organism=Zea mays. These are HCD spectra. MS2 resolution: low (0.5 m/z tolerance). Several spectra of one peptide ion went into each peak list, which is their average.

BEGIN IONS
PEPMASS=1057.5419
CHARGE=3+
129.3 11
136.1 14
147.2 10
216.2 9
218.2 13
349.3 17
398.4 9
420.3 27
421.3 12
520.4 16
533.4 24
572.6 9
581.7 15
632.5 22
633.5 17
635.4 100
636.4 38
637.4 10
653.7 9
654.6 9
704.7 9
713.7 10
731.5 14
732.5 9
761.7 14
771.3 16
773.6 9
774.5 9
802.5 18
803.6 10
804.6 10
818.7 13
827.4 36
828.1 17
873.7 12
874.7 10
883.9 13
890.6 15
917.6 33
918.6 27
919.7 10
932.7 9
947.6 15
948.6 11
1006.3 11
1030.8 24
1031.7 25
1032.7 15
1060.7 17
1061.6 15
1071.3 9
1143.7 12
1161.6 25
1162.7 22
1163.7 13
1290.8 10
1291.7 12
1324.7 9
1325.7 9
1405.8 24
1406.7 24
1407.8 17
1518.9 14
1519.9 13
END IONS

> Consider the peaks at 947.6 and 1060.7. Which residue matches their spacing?
Difference 113.1, in line with leucine or isoleucine (L/I) (residue mass 113.1).

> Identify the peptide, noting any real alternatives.
TRYVDPGTGLTYTNLLDEMLDAVVIAMAK
Certainty: very high

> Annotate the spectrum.
ion	m/z
Y immonium	136.1
y1	147.2
y2	218.2
y3	349.3
y4	420.3
b4	520.4
y5	533.4
b11++ or y11++	581.7
y6	632.5
b5	635.4
b5 isotope	636.4
b13++	713.7
y7	731.5
y8	802.5
y8 isotope	803.6
b15++	827.4
y16++	873.7
b16++	883.9
b8	890.6
y9	917.6
b9	947.6
b9 isotope	948.6
y10	1030.8
b10	1060.7
b19++	1071.3
b11 or y11	1161.6
y12	1290.8
b12	1324.7
b12 isotope	1325.7
y13	1405.8
y13 isotope	1406.7
y14	1518.9
y14 isotope	1519.9

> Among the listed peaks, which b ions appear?
b4, b5, b8, b9, b10, b12, b13, b15, b16 and b19.

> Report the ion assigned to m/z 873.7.
The identity of the m/z 873.7 peak is y16++: the last 16 residues (NLLDEMLDAVVIAMAK), charge 2+.